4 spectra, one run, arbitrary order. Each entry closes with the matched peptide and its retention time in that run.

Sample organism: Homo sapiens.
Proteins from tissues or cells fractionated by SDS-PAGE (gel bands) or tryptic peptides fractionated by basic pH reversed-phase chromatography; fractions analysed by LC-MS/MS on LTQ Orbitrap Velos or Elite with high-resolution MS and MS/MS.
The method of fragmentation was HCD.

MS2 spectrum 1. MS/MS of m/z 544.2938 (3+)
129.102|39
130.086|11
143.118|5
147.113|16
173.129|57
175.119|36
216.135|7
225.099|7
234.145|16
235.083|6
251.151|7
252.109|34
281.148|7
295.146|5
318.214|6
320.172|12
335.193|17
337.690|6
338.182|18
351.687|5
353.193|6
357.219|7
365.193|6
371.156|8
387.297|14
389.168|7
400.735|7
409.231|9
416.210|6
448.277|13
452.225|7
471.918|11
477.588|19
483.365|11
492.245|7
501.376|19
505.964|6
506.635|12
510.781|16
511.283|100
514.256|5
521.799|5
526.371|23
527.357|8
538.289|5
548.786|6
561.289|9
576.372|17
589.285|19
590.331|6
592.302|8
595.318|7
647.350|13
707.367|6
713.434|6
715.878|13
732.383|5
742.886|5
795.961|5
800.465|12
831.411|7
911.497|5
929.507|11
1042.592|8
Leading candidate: SLHNHLESHKLTSK (99%)
Matched peaks:
129.102|39 = y1-H2O
130.086|11 = y1-NH3
143.118|5 = n/a
147.113|16 = y1
173.129|57 = a2
175.119|36 = n/a
216.135|7 = y2-H2O
225.099|7 = int(SH)
234.145|16 = y2
235.083|6 = n/a
251.151|7 = int(LH)
252.109|34 = int(HN)
281.148|7 = n/a
295.146|5 = b5++
318.214|6 = n/a
320.172|12 = b3-H2O
335.193|17 = y3
337.690|6 = n/a
338.182|18 = b3
351.687|5 = b6++
353.193|6 = int(SHK)
357.219|7 = y6++
365.193|6 = int(LHN)
371.156|8 = n/a
387.297|14 = n/a
389.168|7 = int(HNH)
400.735|7 = y7++
409.231|9 = n/a
416.210|6 = b7++
448.277|13 = y4
452.225|7 = b4
471.918|11 = n/a
477.588|19 = y12+++
483.365|11 = n/a
492.245|7 = n/a
501.376|19 = n/a
505.964|6 = n/a
506.635|12 = n/a
510.781|16 = n/a
511.283|100 = n/a
514.256|5 = n/a
521.799|5 = y9++
526.371|23 = n/a
527.357|8 = n/a
538.289|5 = prec-H2O+++
548.786|6 = n/a
561.289|9 = a5
576.372|17 = y5
589.285|19 = b5
590.331|6 = y10++
592.302|8 = b10++
595.318|7 = n/a
647.350|13 = y11++
707.367|6 = y12-NH3++
713.434|6 = y6
715.878|13 = y12++
732.383|5 = n/a
742.886|5 = b13++
795.961|5 = n/a
800.465|12 = y7
831.411|7 = b7
911.497|5 = y8-H2O
929.507|11 = y8
1042.592|8 = y9
Recorded at 10.1 min

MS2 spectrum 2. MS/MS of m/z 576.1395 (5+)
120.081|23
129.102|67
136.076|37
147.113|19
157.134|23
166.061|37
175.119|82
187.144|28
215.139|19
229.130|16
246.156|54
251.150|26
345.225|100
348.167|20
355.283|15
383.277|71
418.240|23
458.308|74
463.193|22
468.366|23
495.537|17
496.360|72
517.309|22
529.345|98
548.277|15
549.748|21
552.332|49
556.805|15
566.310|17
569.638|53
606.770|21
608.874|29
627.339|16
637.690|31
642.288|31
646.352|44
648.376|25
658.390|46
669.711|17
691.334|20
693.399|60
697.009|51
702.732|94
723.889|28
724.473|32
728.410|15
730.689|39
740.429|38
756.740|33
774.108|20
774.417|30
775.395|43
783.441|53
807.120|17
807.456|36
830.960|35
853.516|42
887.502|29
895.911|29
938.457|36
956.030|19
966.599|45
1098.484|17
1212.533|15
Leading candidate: RLIILDEIHLLHDDRGPVLEALVAR (99%)
Matched peaks:
120.081|23 = n/a
129.102|67 = n/a
136.076|37 = n/a
147.113|19 = n/a
157.134|23 = n/a
166.061|37 = n/a
175.119|82 = y1
187.144|28 = n/a
215.139|19 = n/a
229.130|16 = y2-NH3
246.156|54 = y2
251.150|26 = int(IH)
345.225|100 = y3
348.167|20 = n/a
355.283|15 = a3
383.277|71 = b3
418.240|23 = n/a
458.308|74 = y4
463.193|22 = n/a
468.366|23 = a4
495.537|17 = n/a
496.360|72 = b4
517.309|22 = n/a
529.345|98 = y5
548.277|15 = n/a
549.748|21 = n/a
552.332|49 = b9++
556.805|15 = n/a
566.310|17 = n/a
569.638|53 = n/a
606.770|21 = n/a
608.874|29 = b10++
627.339|16 = n/a
637.690|31 = y17+++
642.288|31 = n/a
646.352|44 = n/a
648.376|25 = y12++
658.390|46 = y6
669.711|17 = b17+++
691.334|20 = n/a
693.399|60 = n/a
697.009|51 = n/a
702.732|94 = b18+++
723.889|28 = n/a
724.473|32 = b6
728.410|15 = n/a
730.689|39 = n/a
740.429|38 = b19+++
756.740|33 = y20+++
774.108|20 = n/a
774.417|30 = y14++
775.395|43 = n/a
783.441|53 = b20+++
807.120|17 = b21+++
807.456|36 = b21+++ isotope
830.960|35 = y15++
853.516|42 = b7
887.502|29 = y16++
895.911|29 = n/a
938.457|36 = n/a
956.030|19 = y17++
966.599|45 = b8
1098.484|17 = n/a
1212.533|15 = n/a
Recorded at 71.0 min

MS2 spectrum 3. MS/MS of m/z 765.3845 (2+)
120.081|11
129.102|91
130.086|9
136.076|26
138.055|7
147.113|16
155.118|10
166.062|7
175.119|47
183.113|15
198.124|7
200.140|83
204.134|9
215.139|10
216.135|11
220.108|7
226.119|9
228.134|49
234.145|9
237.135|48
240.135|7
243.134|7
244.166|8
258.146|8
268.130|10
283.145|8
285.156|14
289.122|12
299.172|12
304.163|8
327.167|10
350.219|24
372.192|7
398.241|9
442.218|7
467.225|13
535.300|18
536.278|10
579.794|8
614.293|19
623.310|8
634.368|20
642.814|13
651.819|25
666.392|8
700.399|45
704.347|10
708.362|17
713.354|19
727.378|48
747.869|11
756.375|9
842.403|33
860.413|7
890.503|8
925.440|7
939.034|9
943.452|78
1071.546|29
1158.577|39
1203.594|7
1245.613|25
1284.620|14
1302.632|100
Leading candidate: NLGSSKTDLFYER (99%)
Matched peaks:
120.081|11 = immonium F
129.102|91 = n/a
130.086|9 = n/a
136.076|26 = immonium Y
138.055|7 = n/a
147.113|16 = n/a
155.118|10 = n/a
166.062|7 = n/a
175.119|47 = y1
183.113|15 = n/a
198.124|7 = int(SK-H2O)
200.140|83 = a2
204.134|9 = n/a
215.139|10 = n/a
216.135|11 = int(SK)
220.108|7 = n/a
226.119|9 = n/a
228.134|49 = b2
234.145|9 = n/a
237.135|48 = n/a
240.135|7 = int(LGS-H2O)
243.134|7 = n/a
244.166|8 = n/a
258.146|8 = int(LGS)
268.130|10 = b3-NH3
283.145|8 = n/a
285.156|14 = b3
289.122|12 = n/a
299.172|12 = n/a
304.163|8 = y2
327.167|10 = n/a
350.219|24 = n/a
372.192|7 = b4
398.241|9 = n/a
442.218|7 = n/a
467.225|13 = y3
535.300|18 = n/a
536.278|10 = y8++
579.794|8 = y9++
614.293|19 = y4
623.310|8 = y10++
634.368|20 = n/a
642.814|13 = y11-H2O++
651.819|25 = y11++
666.392|8 = n/a
700.399|45 = n/a
704.347|10 = n/a
708.362|17 = y12++
713.354|19 = n/a
727.378|48 = y5
747.869|11 = n/a
756.375|9 = prec-H2O++
842.403|33 = y6
860.413|7 = n/a
890.503|8 = n/a
925.440|7 = y7-H2O
939.034|9 = n/a
943.452|78 = y7
1071.546|29 = y8
1158.577|39 = y9
1203.594|7 = n/a
1245.613|25 = y10
1284.620|14 = y11-H2O
1302.632|100 = y11
Recorded at 29.6 min

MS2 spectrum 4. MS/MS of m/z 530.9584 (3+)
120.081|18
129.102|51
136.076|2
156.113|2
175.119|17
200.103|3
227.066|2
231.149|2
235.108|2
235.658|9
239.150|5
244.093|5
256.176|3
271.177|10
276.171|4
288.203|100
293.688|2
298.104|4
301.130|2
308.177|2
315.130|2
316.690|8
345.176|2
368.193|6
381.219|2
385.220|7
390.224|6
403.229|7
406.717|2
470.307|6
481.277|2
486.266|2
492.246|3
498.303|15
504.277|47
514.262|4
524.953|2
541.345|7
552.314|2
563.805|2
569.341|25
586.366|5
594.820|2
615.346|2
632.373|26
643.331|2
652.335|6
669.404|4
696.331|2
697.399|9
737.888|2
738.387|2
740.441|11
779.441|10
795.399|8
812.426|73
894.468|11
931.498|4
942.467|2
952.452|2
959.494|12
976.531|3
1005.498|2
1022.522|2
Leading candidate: VREIAQDFKTDLR (99%)
Matched peaks:
120.081|18 = b2-NH3++
129.102|51 = n/a
136.076|2 = n/a
156.113|2 = n/a
175.119|17 = y1
200.103|3 = int(AQ)
227.066|2 = n/a
231.149|2 = n/a
235.108|2 = n/a
235.658|9 = n/a
239.150|5 = b2-NH3
244.093|5 = int(QD)
256.176|3 = b2
271.177|10 = y2-NH3
276.171|4 = b5-H2O++
288.203|100 = y2
293.688|2 = n/a
298.104|4 = n/a
301.130|2 = n/a
308.177|2 = y5-NH3++
315.130|2 = int(AQD)
316.690|8 = y5++
345.176|2 = int(KTD)
368.193|6 = b3-NH3
381.219|2 = y6-H2O++
385.220|7 = b3
390.224|6 = y6++
403.229|7 = y3
406.717|2 = b7++
470.307|6 = a4
481.277|2 = b4-NH3
486.266|2 = y4-H2O
492.246|3 = int(DFKT)
498.303|15 = b4
504.277|47 = y4
514.262|4 = n/a
524.953|2 = prec-H2O+++
541.345|7 = a5
552.314|2 = b5-NH3
563.805|2 = n/a
569.341|25 = b5
586.366|5 = n/a
594.820|2 = b10++
615.346|2 = y5-NH3
632.373|26 = y5
643.331|2 = b11-H2O++
652.335|6 = b11++
669.404|4 = a6
696.331|2 = n/a
697.399|9 = b6
737.888|2 = y12-NH3++
738.387|2 = y12-NH3++ isotope
740.441|11 = n/a
779.441|10 = y6
795.399|8 = b7-NH3
812.426|73 = b7
894.468|11 = y7
931.498|4 = a8
942.467|2 = b8-NH3
952.452|2 = n/a
959.494|12 = b8
976.531|3 = n/a
1005.498|2 = y8-NH3
1022.522|2 = y8
Recorded at 26.6 min